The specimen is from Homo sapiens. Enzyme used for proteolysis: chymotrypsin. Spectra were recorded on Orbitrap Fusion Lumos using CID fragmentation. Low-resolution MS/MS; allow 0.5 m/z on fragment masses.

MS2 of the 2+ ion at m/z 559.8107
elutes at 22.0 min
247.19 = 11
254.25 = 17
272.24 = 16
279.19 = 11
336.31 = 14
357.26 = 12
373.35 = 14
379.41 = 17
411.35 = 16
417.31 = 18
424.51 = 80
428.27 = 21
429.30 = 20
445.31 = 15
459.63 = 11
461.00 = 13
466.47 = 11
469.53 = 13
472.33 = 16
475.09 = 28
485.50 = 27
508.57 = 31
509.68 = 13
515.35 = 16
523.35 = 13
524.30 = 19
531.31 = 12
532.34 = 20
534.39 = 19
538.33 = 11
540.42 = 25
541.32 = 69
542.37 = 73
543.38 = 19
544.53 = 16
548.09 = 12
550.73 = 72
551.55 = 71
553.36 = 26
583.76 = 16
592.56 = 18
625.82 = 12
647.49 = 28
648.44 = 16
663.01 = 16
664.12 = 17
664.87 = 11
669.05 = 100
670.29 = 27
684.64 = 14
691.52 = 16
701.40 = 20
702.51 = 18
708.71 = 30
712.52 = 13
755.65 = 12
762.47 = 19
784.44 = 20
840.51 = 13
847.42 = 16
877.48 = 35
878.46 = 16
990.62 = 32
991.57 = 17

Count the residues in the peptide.
Its length is 9 residues.

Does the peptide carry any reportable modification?
Nope.

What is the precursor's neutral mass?
A neutral mass of 1117.607 Da follows from (m/z − 1.00728) × 2.

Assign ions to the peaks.
y2 279.19; y4 534.39; y5 647.49; y6 762.47; y7 877.48; y8 990.62; b3 357.26; b4 472.33; b7 840.51; y3-H2O 417.31; p-H2O++ 550.73; y7 M+1 878.46; y8 M+1 991.57

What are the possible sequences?
KLDDLVRPY, 0.99

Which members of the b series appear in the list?
b3, b4 and b7.